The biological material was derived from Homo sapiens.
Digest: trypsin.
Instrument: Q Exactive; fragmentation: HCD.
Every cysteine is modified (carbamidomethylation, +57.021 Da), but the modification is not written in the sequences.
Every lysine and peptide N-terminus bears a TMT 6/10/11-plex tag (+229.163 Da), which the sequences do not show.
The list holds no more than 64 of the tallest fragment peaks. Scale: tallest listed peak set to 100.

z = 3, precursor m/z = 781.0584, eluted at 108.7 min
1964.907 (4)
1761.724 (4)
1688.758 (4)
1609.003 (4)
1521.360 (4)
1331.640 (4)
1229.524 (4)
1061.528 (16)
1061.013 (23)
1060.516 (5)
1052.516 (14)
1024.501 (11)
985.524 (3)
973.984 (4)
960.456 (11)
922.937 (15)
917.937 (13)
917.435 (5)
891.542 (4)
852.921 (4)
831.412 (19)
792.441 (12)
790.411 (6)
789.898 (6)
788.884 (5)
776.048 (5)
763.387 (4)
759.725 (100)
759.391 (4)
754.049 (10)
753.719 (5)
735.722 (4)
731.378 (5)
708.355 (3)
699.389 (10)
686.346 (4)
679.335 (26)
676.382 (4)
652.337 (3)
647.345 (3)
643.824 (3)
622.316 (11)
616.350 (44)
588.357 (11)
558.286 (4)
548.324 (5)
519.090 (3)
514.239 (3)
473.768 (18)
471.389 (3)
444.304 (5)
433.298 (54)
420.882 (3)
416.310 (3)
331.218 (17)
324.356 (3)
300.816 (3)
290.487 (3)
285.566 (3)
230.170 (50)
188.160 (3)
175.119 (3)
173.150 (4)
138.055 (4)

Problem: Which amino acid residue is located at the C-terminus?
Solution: Lysine [K].

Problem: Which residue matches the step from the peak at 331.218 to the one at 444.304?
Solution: The spacing of 113.086 matches leucine or isoleucine (L/I), whose residue mass is 113.084.

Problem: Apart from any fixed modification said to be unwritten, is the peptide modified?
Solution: Yes, this peptide carries oxidation on M5.

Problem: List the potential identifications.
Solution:
#1 TIGDM(+15.99)FQNQDRNQDGK - 99%

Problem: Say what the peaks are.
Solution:
* 230.170 = whole tag
* 331.218 = b1
* 416.310 = a2
* 433.298 = y2
* 444.304 = b2
* 473.768 = y6(2+)
* 514.239 = int NQDR
* 548.324 = y3
* 588.357 = a4
* 616.350 = b4
* 643.824 = y9-NH3(2+)
* 652.337 = y9(2+)
* 676.382 = y4
* 699.389 = b5-CH4SO
* 759.725 = parent-CH4SO(3+)
* 763.387 = b5
* 789.898 = y11(2+)
* 1331.640 = b10-CH4SO

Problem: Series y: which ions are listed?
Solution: y2, y3, y4, y6, y9 and y11.

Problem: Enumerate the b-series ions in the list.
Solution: b1, b2, b4 and b5.